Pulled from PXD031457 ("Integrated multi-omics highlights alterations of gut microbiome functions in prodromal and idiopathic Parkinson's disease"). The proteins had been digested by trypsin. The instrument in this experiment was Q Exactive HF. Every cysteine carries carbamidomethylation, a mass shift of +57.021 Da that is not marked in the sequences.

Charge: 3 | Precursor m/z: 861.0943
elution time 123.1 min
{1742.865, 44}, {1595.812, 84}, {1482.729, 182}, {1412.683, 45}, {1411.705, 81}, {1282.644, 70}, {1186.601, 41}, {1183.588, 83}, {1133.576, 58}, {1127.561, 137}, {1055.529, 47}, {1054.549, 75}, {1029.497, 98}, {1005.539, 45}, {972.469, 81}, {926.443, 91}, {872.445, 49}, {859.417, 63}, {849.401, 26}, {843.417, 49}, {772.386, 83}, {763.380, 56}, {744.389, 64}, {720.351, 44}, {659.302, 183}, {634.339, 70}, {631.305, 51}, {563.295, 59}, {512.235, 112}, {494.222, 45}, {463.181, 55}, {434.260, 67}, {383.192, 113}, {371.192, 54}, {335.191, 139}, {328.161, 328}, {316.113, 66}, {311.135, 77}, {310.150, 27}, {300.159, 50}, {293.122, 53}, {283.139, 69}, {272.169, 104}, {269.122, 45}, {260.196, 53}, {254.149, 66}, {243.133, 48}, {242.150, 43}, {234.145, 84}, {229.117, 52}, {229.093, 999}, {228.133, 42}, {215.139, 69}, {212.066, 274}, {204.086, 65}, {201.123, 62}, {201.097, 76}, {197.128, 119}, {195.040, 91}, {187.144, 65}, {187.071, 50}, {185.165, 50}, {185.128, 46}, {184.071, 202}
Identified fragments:
- internal IA, 185.13
- internal GE, 187.07
- internal VP, 197.13
- a2+, 201.10
- internal VT, 201.12
- b2-NH3+, 212.07
- b2+, 229.09
- internal EV, 229.12
- y2+, 234.15
- internal PVG, 254.15
- b3-H2O+, 310.15
- b3-NH3+, 311.14
- internal GEE, 316.11
- b3+, 328.16
- y3+, 335.19
- internal PVGE, 383.19
- y4+, 434.26
- internal GEEF, 463.18
- internal PVGEE, 512.24
- y5+, 563.30
- y6+, 634.34
- internal PVGEEF, 659.30
- y7+, 763.38
- y8+, 926.44
- y18++, 1029.50
- y9+, 1054.55
- y20++, 1127.56
- y10+, 1183.59
- y11+, 1282.64
- y12+, 1411.71
- y13+, 1482.73
- y14+, 1595.81
- y15+, 1742.87
Peptide candidates: {"NNVPVGEEFIAEVEKYEAEVTSK": "secure, 99%"}
Modifications: none
Cleavages seen: 17 of 22
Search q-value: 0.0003